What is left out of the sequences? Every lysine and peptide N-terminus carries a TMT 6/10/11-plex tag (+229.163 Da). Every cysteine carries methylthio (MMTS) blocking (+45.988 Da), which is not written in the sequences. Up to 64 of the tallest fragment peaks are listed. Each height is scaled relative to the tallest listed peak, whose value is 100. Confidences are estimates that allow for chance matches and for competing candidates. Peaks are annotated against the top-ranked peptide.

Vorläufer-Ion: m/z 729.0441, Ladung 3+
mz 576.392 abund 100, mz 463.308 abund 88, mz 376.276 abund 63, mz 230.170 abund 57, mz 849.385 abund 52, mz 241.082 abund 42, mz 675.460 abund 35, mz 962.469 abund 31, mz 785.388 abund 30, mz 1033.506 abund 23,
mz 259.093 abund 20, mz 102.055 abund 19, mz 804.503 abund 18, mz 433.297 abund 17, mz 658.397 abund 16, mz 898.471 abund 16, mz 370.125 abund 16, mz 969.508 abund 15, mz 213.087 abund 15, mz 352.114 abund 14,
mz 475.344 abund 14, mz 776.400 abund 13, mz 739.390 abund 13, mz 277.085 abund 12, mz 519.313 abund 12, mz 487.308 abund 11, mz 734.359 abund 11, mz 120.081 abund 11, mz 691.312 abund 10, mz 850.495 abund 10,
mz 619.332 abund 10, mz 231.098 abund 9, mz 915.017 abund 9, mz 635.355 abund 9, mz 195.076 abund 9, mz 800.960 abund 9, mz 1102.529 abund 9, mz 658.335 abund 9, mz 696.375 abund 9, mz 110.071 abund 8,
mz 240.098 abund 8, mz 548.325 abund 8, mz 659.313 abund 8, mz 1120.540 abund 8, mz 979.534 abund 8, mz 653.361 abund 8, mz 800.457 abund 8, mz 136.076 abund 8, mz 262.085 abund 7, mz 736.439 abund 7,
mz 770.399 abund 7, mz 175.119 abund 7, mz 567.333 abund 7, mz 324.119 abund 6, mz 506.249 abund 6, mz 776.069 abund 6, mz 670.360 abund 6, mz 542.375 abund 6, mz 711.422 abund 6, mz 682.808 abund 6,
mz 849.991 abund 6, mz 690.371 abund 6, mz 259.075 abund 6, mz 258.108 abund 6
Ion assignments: 376.276 y1 +K, 463.308 y2 +S, 576.392 y3 +I, 675.460 y4 +V, 804.503 y5 +E, 506.249 b2 +M(ox)E, 619.332 b3 +I, 734.359 b4 +D, 849.385 b5 +D, 962.469 b6 +L, 1033.506 b7 +A, 1120.540 b8 +S, 670.360 b4-CH4SO, 785.388 b5-CH4SO, 898.471 b6-CH4SO, 969.508 b7-CH4SO, 1102.529 b8-H2O, 259.075 internal-M(ox)E-H2O, 262.085 internal-NM(ox), 277.085 internal-M(ox)E, 102.055 immonium E, 230.170 cleaved tag
Possible sequences:
  M(ox)EIDDLASNM(ox)EVISK (very strong, 99%)
Modified residues: oxidation on M1 and oxidation on M10
Chemical formula: C86[13C]8H159N19[15N]2O33S2
Precursor mass error: +2.1 ppm
Backbone bonds with an ion: 12 of 14
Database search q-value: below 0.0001
From protein: Myosin-1 (Myh1, Q5SX40)
Residues: 1233-1247
Residues the ladder does not order: M1-E2, N9-M10

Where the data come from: In terms of species, the sample is from Mus musculus. Sample conditions: strain: C57BL/6J; material: quadriceps muscle; extract: TiO2 phosphopeptide enrichment (acetyl-lysine flow-through); sex: male; mixed groups: young, aged, aged + Corylin, pooled reference. Digested with trypsin. MS used: Orbitrap Fusion Lumos.